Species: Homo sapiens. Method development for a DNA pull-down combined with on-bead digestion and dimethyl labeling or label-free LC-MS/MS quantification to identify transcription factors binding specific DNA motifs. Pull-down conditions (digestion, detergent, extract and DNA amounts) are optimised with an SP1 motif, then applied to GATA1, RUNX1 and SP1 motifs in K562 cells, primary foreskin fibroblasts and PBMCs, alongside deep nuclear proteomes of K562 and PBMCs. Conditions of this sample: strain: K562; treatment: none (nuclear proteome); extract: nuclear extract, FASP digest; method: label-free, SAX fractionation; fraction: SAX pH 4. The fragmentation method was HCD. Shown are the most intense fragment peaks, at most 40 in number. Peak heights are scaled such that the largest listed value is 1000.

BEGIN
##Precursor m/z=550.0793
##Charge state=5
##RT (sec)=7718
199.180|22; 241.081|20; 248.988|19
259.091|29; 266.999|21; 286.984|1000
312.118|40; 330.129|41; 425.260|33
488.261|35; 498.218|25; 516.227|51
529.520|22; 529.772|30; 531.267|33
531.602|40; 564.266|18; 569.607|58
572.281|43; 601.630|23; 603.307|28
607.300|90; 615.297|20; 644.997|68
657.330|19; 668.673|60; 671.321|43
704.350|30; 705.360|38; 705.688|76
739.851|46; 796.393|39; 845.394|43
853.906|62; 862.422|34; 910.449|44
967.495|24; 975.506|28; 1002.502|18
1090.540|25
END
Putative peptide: SVEEAVQALIDLHNHDLGENHHLR (confident, 99%)
PTMs: none
Chemical formula: C117H184N38O39
Bond coverage: 13 of 23
Protein match: Polypyrimidine tract-binding protein 1 (PTBP1, P26599)
Species: Homo sapiens
Observed mass: 2745.360 Da
Residues the ladder does not order: S1-A5, N14-H15, G18-H21, H22-R24
Peaks accounted for:
int EEA-H2O 312.118
int EEA 330.129
y3 425.260
y8²⁺ 488.261
b5-H2O 498.218
b5 516.227
y13³⁺ 531.267
y13³⁺ isotope 531.602
y14³⁺ 569.607
y15³⁺ 607.300
b6 615.297
y16³⁺ 644.997
y17³⁺ 668.673
y11²⁺ 671.321
y12²⁺ 739.851
y13²⁺ 796.393
y7-NH3 845.394
y14²⁺ 853.906
y7 862.422
y15²⁺ 910.449
y8 975.506
y17²⁺ 1002.502
y9 1090.540